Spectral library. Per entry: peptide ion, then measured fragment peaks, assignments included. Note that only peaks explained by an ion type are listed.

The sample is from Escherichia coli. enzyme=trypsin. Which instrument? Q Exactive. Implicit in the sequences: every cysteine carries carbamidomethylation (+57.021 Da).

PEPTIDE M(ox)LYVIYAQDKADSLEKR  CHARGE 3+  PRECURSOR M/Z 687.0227
[
- 233.132;100 a2
- 818.439;90 y7
- 768.905;69 y13++
- 899.971;66 y15++
- 712.363;60 y12++
- 424.190;54 b3
- 261.127;45 b2
- 632.372;28 y5
- 630.831;28 y11++
- 303.214;27 y2
- 136.076;27 immonium Y
- 1061.558;24 y9
- 1260.655;19 y11
- 263.139;18 internal YV
- 1189.618;18 y10
- 946.533;17 y8
- 666.024;17 precursor-CH4SO+++ isotope
- 235.144;16 internal YV-CO
- 376.222;15 internal LYV
- 747.401;15 y6
- 1423.715;15 y12
- 175.119;14 y1
- 360.191;14 b3-CH4SO
- 586.307;12 y10-H2O++
- 665.690;12 precursor-CH4SO+++
- 956.512;11 y16++
- 277.154;10 internal LY
- 523.259;9 b4
- 249.160;8 internal LY-CO
- 595.311;8 y10++
- 197.128;7 b2-CH4SO
- 760.395;7 y13-NH3++
]
P(correct): 0.99

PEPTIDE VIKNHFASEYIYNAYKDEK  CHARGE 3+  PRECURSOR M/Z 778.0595
[
- 1030.483;100 y8
- 185.165;95 a2
- 136.076;88 immonium Y
- 129.102;73 y1-H2O
- 867.420;69 y7
- 1189.600;52 b10
- 682.339;49 y5
- 258.145;49 y2-H2O
- 753.376;47 y6
- 276.155;41 y2
- 595.304;40 b10++
- 349.150;35 internal YNA
- 391.181;31 y3
- 519.275;31 y4
- 213.159;28 b2
- 1143.567;25 y9
- 1026.537;21 b9
- 1013.458;20 y8-NH3
- 514.273;17 b9++ isotope
- 513.773;17 b9++
- 850.396;17 y7-NH3
- 120.081;16 immonium F
]
P(correct): 0.99